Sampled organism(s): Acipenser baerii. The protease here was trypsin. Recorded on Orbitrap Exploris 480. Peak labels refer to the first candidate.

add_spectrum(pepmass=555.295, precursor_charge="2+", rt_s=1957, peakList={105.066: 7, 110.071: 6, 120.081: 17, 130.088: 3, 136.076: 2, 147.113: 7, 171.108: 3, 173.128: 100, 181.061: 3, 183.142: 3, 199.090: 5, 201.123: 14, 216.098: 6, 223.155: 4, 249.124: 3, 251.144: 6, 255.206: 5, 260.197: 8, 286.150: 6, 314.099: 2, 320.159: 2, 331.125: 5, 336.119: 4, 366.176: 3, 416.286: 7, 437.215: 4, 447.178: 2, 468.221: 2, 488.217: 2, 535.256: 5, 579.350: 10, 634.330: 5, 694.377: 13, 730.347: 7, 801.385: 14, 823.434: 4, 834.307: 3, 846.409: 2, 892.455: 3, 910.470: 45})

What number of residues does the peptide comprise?
A total of 10 residues.

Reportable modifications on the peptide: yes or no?
No modifications to list.

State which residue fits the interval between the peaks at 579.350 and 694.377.
The difference is 115.027, which corresponds to aspartate (D), residue mass 115.027.

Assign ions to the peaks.
147.113	y1 +K
260.197	y2 +L
416.286	y4 +GV
579.350	y5 +Y
694.377	y6 +D
201.123	b2 +SI
130.088	y1-17
173.128	a2
216.098	internal SQ
320.159	internal YGV
331.125	internal SQD
336.119	internal DYG
136.076	Y immonium

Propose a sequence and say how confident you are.
SISQDYGVLK
Confidence: very strong
Other candidates: n/a

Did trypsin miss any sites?
No missed sites.

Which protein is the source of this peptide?
thioredoxin-dependent peroxiredoxin (EOD39_6541, A0A444U9U0, Acipenser ruthenus), residues 111 to 120 (not unique: other genes encoding it, 2).

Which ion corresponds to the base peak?
What appears at m/z 173.128 is a2, namely the first 2 residues (SI), charge 1+, minus CO.

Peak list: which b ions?
b2.